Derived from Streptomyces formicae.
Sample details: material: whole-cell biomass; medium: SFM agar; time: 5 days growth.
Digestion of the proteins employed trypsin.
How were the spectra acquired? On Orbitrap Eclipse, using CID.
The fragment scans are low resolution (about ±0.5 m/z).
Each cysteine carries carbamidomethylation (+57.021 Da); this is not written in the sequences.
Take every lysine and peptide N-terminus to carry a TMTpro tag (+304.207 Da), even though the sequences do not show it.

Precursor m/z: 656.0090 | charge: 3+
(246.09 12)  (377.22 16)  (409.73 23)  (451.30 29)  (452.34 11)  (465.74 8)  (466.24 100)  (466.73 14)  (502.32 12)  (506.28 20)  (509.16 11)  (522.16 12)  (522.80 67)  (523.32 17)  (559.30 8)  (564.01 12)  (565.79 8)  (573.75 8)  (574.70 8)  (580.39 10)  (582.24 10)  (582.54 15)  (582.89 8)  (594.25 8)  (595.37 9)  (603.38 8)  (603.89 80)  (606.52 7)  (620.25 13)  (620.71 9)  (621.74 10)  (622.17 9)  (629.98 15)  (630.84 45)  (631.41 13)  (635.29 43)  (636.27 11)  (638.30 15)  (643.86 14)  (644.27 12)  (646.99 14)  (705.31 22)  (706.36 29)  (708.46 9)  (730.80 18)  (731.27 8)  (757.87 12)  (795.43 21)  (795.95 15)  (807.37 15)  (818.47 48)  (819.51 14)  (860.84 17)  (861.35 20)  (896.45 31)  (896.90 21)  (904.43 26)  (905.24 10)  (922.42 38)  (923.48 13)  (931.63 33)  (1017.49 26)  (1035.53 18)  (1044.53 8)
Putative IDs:
1. DDAVLILDTAEEMAR	very high, 99%
Molecular formula: C77[13C]7H141N19[15N]2O30S
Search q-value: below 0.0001
Protein: Aspartate carbamoyltransferase (pyrB, A0ABY3WMU9)
Location: 14-28
Protein's organism: Streptomyces formicae
Residues whose order the peaks leave open: D1-A3
Marked peaks:
  246.09 y2+
  377.22 y3+
  506.28 y4+
  522.80 b7++
  580.39 b8++
  606.52 b3+
  630.84 b9++
  635.29 y5+
  636.27 y5+ M+1
  705.31 b4+
  706.36 y6+
  795.43 b12++
  807.37 y7+
  818.47 b5+
  819.51 b5+ M+1
  896.45 b14++
  922.42 y8+
  923.48 y8+ M+1
  931.63 b6+
  1035.53 y9+
  1044.53 b7+